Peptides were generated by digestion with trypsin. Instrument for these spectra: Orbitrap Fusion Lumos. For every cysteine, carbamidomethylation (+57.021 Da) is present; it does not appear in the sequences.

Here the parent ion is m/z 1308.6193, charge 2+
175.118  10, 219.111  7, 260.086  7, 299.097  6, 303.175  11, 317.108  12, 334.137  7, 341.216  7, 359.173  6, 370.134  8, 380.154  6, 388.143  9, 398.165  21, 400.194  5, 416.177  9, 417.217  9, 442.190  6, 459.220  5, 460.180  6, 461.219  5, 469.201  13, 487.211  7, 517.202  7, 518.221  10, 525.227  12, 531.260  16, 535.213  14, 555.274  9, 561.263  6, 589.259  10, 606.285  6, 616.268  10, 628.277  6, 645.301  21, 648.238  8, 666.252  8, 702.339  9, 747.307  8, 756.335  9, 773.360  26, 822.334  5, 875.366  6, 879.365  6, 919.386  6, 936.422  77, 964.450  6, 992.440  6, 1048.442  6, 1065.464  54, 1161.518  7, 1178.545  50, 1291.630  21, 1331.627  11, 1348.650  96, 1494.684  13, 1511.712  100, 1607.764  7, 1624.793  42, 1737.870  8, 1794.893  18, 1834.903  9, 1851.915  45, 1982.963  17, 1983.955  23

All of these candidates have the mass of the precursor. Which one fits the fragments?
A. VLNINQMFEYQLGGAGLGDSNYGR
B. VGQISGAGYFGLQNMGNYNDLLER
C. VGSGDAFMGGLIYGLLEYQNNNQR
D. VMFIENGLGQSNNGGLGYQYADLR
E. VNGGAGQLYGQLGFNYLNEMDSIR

C, that is, VGSGDAFMGGLIYGLLEYQNNNQR.

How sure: high
Marked peaks:
* 175.118 = y1+
* 219.111 = internal-AF
* 260.086 = internal-SGD
* 303.175 = y2+
* 317.108 = internal-GSGD
* 334.137 = internal-DAF
* 341.216 = internal-GGLI
* 359.173 = internal-MGGL
* 398.165 = b5-H2O+
* 400.194 = y3-NH3+
* 416.177 = b5+
* 417.217 = y3+
* 459.220 = a6+
* 469.201 = b6-H2O+
* 487.211 = b6+
* 531.260 = y4+
* 535.213 = internal-EYQN
* 616.268 = b7-H2O+
* 628.277 = y5-NH3+
* 645.301 = y5+
* 747.307 = b8-H2O+
* 756.335 = y6-NH3+
* 773.360 = y6+
* 822.334 = b9+
* 879.365 = b10+
* 919.386 = y7-NH3+
* 936.422 = y7+
* 964.450 = a11+
* 992.440 = b11+
* 1048.442 = y8-NH3+
* 1065.464 = y8+
* 1161.518 = y9-NH3+
* 1178.545 = y9+
* 1291.630 = y10+
* 1331.627 = y11-NH3+
* 1348.650 = y11+
* 1494.684 = y12-NH3+
* 1511.712 = y12+
* 1607.764 = y13-NH3+
* 1624.793 = y13+
* 1737.870 = y14+
* 1794.893 = y15+
* 1834.903 = y16-NH3+
* 1851.915 = y16+
* 1982.963 = y17+
* 1983.955 = y17+ iso1